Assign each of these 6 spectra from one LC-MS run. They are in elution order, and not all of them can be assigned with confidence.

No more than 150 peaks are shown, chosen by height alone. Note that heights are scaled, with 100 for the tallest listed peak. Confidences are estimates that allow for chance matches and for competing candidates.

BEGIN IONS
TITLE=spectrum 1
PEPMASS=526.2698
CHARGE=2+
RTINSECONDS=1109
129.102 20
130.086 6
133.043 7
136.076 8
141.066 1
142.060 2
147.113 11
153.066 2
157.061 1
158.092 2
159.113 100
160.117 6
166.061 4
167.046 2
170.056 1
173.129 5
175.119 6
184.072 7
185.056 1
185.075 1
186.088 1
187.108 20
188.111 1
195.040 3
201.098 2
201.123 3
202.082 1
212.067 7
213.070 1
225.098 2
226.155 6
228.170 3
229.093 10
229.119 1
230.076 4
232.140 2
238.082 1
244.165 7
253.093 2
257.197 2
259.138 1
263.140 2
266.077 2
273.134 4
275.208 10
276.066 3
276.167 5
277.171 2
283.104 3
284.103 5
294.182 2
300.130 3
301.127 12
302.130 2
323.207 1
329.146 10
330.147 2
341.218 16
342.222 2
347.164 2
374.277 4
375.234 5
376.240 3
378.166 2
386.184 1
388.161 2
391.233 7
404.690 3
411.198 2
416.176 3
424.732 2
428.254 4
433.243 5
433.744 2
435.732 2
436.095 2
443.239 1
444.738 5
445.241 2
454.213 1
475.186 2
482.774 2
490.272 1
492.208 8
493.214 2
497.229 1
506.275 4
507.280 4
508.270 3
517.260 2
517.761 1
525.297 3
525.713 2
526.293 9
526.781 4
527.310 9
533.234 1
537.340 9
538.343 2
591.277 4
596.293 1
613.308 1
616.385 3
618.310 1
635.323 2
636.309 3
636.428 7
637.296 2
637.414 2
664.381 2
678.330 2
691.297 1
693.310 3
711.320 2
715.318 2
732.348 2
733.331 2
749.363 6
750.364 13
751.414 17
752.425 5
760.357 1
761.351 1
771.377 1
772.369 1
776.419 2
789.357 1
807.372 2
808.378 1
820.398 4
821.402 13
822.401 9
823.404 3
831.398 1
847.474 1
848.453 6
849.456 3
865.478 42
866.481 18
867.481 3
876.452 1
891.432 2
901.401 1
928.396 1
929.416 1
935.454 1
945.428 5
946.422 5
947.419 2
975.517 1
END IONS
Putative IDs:
  YHSHVSPPK 99%
Mods: none
Precursor mass error: +0.4 ppm
Intensity explained: 19%
Species: Dicentrarchus labrax
Precursor neutral mass: 1050.525 Da
Peptide ends: one end was not made by the enzyme
Annotation: 129.102: y1-H2O, 751.414: y7, 341.218: y3, 301.127: b2, 147.113: y1, 136.076: imm(Y), 244.165: y2, 130.086: y1-NH3, 226.155: y2-H2O, 444.738: y8++, 273.134: a2, 428.254: y4, 693.310: b6-H2O, 404.690: b7++, 445.241: y8++ M+1, 711.320: b6, 664.381: y6, 342.222: y3 M+1, 302.130: b2 M+1, 388.161: b3, 517.260: prec-H2O++, 435.732: y8-H2O++, 517.761: prec-H2O++ M+1, 323.207: y3-H2O

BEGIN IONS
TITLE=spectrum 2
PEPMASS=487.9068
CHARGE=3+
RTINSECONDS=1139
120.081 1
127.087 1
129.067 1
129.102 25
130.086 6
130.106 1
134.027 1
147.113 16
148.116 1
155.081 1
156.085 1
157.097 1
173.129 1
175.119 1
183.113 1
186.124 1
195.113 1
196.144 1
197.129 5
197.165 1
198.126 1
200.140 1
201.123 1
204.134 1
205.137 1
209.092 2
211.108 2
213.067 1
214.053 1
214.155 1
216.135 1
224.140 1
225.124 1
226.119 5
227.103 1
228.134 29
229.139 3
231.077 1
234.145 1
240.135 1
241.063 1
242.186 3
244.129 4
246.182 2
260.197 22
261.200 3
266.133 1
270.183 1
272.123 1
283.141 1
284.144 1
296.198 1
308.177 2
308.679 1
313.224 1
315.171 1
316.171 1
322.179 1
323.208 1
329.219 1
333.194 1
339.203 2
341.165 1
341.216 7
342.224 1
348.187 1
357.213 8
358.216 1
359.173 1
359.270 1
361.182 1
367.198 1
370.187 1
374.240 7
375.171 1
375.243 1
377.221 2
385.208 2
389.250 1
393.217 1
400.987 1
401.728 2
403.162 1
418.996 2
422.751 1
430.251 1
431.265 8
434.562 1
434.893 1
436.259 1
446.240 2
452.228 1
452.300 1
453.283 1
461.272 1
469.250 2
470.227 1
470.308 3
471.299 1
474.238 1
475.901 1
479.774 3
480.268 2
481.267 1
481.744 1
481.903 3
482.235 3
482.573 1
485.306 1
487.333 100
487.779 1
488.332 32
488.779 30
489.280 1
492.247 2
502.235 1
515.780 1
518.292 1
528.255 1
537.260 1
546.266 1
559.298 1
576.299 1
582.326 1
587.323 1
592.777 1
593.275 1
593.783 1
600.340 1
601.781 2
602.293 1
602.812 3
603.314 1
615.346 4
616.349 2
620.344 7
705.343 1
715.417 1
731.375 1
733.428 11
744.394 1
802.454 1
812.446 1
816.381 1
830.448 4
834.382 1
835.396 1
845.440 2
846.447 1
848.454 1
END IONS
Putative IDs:
  QLEEKQ(deam)EDLNSK 90%
Mods: deamidation on Q6
Precursor mass error: -0.6 ppm
Intensity explained: 15%
Species: Dicentrarchus labrax
Precursor neutral mass: 1460.699 Da
Annotation: 129.102: y1-H2O, 147.113: y1, 130.086: y1-NH3, 481.903: prec-H2O+++, 482.235: prec-H2O+++ M+1, 601.781: y10-H2O++, 834.382: y7, 234.145: y2, 576.299: y5, 348.187: y3, 705.343: y6, 461.272: y4, 214.155: a2, 537.260: y9-H2O++, 481.744: y8++, 224.140: b2-H2O, 225.124: b2-NH3, 816.381: y7-H2O, 130.106: y1-H2O M+1, 216.135: y2-H2O, 148.116: y1 M+1, 482.573: prec-H2O+++ M+2, 370.187: b6-H2O++, 546.266: y9++

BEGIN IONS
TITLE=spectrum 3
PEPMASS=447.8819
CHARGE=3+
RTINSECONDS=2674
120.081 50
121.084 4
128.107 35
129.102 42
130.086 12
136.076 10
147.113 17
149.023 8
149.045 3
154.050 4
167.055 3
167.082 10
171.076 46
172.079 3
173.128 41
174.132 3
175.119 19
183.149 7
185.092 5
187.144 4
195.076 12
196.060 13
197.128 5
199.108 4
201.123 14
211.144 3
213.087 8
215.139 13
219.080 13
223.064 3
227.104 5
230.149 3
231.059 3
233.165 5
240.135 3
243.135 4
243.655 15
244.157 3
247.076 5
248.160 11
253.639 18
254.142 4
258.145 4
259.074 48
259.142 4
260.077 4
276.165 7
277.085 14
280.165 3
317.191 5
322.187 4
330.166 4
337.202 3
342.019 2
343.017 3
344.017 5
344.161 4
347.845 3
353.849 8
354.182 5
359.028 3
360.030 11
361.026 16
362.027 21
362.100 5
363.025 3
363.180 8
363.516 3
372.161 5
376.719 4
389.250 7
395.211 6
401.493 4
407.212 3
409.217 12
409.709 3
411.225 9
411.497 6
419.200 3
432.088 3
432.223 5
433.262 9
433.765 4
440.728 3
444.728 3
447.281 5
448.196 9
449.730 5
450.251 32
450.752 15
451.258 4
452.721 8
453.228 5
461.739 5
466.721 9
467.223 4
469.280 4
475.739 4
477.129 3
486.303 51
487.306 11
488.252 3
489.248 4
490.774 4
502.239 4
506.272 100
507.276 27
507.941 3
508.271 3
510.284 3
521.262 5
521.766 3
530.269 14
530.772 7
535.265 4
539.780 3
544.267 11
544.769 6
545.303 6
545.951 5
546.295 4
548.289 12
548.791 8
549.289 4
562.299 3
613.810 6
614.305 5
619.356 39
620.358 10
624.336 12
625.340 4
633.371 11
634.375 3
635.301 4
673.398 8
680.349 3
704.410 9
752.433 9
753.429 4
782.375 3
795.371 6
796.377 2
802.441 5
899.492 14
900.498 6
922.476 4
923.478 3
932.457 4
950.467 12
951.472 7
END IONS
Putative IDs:
  N(deam)MDDIKNVYTK 90%
Mods: deamidation on N1
Precursor mass error: -3.2 ppm
Intensity explained: 15%
Precursor neutral mass: 1340.624 Da
Annotation: 129.102: y1-H2O, 147.113: y1, 219.080: a2, 548.289: y9++, 624.336: y5, 130.086: y1-NH3, 248.160: y2, 136.076: imm(Y), 411.225: y3, 752.433: y6, 433.262: y7++, 548.791: y9++ M+1, 613.810: y10++, 247.076: b2, 362.100: b3, 433.765: y7++ M+1, 490.774: y8++, 376.719: y6++, 549.289: y9++ M+2, 625.340: y5 M+1, 477.129: b4, 230.149: y2-H2O, 539.780: y9-NH3++

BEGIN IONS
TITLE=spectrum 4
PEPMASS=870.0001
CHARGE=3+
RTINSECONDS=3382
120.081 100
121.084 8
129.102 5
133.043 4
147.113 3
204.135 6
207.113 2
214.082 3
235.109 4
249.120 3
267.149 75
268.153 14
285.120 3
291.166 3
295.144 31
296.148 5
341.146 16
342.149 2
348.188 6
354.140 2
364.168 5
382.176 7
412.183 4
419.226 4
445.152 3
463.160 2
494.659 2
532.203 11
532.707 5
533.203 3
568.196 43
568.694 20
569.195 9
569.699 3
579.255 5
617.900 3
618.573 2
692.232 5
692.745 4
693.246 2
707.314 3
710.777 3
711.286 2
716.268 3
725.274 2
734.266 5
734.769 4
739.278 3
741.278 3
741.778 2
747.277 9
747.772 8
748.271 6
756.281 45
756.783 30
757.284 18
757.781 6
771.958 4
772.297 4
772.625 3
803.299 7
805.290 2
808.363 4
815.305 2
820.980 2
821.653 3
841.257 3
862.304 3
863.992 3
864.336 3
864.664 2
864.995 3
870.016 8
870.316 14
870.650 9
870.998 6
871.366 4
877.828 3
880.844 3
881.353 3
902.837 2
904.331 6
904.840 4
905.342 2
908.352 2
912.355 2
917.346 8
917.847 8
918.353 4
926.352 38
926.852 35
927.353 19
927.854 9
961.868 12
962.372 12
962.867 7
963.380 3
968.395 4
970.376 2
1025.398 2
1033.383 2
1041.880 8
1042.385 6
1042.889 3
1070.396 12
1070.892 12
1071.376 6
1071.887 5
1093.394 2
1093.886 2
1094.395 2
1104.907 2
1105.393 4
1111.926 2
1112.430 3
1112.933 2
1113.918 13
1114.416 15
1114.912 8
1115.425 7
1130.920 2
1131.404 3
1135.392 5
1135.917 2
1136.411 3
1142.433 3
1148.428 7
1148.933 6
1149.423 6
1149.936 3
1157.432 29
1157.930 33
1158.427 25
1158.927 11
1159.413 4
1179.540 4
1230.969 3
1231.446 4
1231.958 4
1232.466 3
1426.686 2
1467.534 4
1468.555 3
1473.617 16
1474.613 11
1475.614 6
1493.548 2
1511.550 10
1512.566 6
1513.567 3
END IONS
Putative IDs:
  FFSSGC(cam)APGADPSSSFC(cam)TQC(cam)AGSGK + a calcium ion in place of two protons (+37.947 Da) (site open) 90%
Precursor neutral mass: 2606.978 Da
Annotation: 120.081: imm(F), 267.149: a2, 926.352: y18++, 926.852: y18++ M+1, 1157.930: y23++ M+1, 295.144: b2, 1157.432: y23++, 1158.427: y23++ M+2, 927.353: y18++ M+2, 1473.617: y14, 1114.416: y22++ M+1, 268.153: a2 M+1, 1113.918: y22++, 961.868: y19++, 1070.892: y21++ M+1, 1070.396: y21++, 962.372: y19++ M+1, 1474.613: y14 M+1, 1158.927: y23++ M+3, 927.854: y18++ M+3, 917.847: y18-H2O++ M+1, 1114.912: y22++ M+2, 121.084: imm(F) M+1, 917.346: y18-H2O++, 1041.880: y20++, 382.176: b3, 962.867: y19++ M+2, 1148.428: y23-H2O++, 1148.933: y23-H2O++ M+1, 1042.385: y20++ M+1, 1475.614: y14 M+2, 348.188: y4, 204.135: y2, 296.148: b2 M+1, 1135.392: b11, 579.255: y6, 364.168: b3-H2O, 129.102: y1-H2O, 808.363: y8, 133.043: imm(C(cam)), 1105.393: y22-NH3++, 968.395: y9, 419.226: y5, 918.353: y18-H2O++ M+2, 771.958: y23+++, 235.109: FS internal, 772.297: y23+++ M+1, 147.113: y1, 877.828: y17++, 1230.969: y24++, 739.278: b7-H2O, 772.625: y23+++ M+2, 707.314: y7, 291.166: y3, 863.992: prec-H2O+++, 1042.889: y20++ M+2, 805.290: y15-NH3++, 820.980: y24+++, 1104.907: y22-H2O++, 1493.548: b15, 1033.383: y20-NH3++, 207.113: FS-CO internal

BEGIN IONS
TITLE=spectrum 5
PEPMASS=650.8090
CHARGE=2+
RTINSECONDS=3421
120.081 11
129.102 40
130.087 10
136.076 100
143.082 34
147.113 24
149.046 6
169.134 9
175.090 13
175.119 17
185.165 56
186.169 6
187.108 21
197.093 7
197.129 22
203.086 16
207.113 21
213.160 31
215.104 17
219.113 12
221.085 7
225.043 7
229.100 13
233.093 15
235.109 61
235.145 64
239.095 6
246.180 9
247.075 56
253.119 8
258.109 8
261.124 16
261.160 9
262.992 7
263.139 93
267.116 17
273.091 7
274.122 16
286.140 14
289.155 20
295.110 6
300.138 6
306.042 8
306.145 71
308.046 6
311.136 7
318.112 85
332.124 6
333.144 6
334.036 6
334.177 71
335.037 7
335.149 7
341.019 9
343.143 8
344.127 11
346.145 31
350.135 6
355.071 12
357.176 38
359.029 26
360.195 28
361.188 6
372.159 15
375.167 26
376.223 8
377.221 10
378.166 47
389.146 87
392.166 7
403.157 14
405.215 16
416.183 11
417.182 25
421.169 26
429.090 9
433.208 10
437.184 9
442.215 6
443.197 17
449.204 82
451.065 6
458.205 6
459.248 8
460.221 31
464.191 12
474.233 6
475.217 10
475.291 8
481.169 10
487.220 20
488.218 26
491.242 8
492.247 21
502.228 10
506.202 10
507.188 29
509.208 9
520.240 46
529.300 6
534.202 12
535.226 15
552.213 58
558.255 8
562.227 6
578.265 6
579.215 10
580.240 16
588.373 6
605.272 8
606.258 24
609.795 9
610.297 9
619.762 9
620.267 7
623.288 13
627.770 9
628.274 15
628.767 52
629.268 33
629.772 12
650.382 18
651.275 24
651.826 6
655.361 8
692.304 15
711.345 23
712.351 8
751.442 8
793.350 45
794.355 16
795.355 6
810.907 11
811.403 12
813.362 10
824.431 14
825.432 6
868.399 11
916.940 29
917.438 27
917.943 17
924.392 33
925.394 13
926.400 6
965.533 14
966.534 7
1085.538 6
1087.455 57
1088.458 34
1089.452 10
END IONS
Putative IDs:
  LVYMTLDEC(cam)R with an M+1 precursor 95%
Mods: carbamidomethylation on C9
Intensity explained: 17%
Species: Dicentrarchus labrax
Precursor neutral mass: 1299.603 Da (M+1 peak)
Annotation: 136.076: imm(Y), 1087.455: y8, 185.165: a2, 793.350: y6, 1088.458: y8 M+1, 924.392: y7, 213.160: b2, 175.119: y1, 794.355: y6 M+1, 692.304: y5, 535.226: y8-H2O++, 925.394: y7 M+1, 464.191: y3, 579.215: y4, 1089.452: y8 M+2, 376.223: b3, 335.149: y2, 186.169: a2 M+1, 795.355: y6 M+2, 926.400: y7 M+2

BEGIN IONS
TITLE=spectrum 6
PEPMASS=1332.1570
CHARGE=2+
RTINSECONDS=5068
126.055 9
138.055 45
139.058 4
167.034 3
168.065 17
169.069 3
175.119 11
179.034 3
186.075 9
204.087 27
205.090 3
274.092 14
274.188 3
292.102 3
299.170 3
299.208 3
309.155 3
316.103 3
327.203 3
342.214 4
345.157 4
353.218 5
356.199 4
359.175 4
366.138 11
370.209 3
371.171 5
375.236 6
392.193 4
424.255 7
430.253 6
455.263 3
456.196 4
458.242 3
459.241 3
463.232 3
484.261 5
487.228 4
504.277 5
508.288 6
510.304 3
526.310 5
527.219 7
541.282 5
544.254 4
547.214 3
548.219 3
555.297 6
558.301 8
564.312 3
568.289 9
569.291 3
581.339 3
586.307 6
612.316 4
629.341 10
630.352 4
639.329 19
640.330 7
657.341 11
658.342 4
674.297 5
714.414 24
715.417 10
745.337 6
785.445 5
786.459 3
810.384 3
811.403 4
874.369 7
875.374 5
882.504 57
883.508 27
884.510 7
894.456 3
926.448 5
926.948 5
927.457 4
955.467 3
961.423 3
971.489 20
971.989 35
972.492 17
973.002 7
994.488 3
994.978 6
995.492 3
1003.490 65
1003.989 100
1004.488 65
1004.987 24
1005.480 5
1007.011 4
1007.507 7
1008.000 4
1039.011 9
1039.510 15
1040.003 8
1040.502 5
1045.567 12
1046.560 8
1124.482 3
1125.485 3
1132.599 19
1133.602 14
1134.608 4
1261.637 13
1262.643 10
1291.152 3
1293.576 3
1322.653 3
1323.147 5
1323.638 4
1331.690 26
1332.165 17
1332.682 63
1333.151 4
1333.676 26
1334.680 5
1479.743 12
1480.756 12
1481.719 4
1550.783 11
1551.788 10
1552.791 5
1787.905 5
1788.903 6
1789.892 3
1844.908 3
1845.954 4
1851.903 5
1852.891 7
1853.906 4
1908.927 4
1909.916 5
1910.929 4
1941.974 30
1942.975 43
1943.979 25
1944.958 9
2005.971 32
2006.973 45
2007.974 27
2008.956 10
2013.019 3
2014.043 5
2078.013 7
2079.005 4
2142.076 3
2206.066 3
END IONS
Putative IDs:
  MGVGLGAAPGPGM(ox)AFAESYPAPIETVR with an M+1 precursor 70%
  MGVGLGAAPGP(ox)GMAFAESYPAPIETVR with an M+1 precursor 25%
Same sequence; the site is what is uncertain.
Species: Dicentrarchus labrax
Precursor neutral mass: 2662.299 Da (M+1 peak)
Annotation under the best match: 1003.989: y19++ M+1, 1003.490: y19++, 1004.488: y19++ M+2, 882.504: y8, 2006.973: y19 M+1, 1942.975: y19-CH4SO M+1, 971.989: y19-CH4SO++ M+1, 2005.971: y19, 1941.974: y19-CH4SO, 883.508: y8 M+1, 2007.974: y19 M+2, 1943.979: y19-CH4SO M+2, 714.414: y6, 1004.987: y19++ M+3, 971.489: y19-CH4SO++, 1132.599: y10, 639.329: b8-H2O, 972.492: y19-CH4SO++ M+2, 1039.510: y20++ M+1, 1133.602: y10 M+1, 1261.637: y11, 1045.567: y9, 1480.756: y13 M+1, 1479.743: y13, 175.119: y1, 1550.783: y14, 657.341: b8, 715.417: y6 M+1, 629.341: a8, 1262.643: y11 M+1, 1551.788: y14 M+1, 568.289: b7-H2O, 1039.011: y20++, 1040.003: y20++ M+2, 973.002: y19-CH4SO++ M+3, 640.330: b8-H2O M+1, 1007.507: y20-CH4SO++ M+1, 884.510: y8 M+2, 1852.891: y17 M+1, 1788.903: y17-CH4SO M+1, 375.236: y3, 994.978: y19-NH3++, 586.307: b7, 926.948: y17++ M+1, 1909.916: y18 M+1, 504.277: y4, 1787.905: y17-CH4SO, 785.445: y7, 1552.791: y14 M+2, 926.448: y17++, 1851.903: y17, 1040.502: y20++ M+3, 1323.147: prec-H2O++ M+1, 1853.906: y17 M+2, 1007.011: y20-CH4SO++, 1908.927: y18, 1134.608: y10 M+2, 927.457: y17++ M+2, 1910.929: y18 M+2, 345.157: b4, 1323.638: prec-H2O++ M+2, 811.403: b10, 658.342: b8 M+1, 327.203: GVGL internal, 569.291: b7-H2O M+1, 458.242: b5, 299.170: GLGA internal, 309.155: PGPG internal, 1844.908: y18-CH4SO, 1322.653: prec-H2O++, 894.456: y17-CH4SO++, 994.488: y19-H2O++, 1789.892: y17-CH4SO M+2, 274.188: y2, 2013.019: y20-CH4SO

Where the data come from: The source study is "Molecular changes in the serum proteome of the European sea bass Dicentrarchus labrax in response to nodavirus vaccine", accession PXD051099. The biological material was derived from Dicentrarchus labrax. Experimental condition: material: blood serum. Protein cleavage by trypsin. The spectra were recorded on Orbitrap Exploris 480.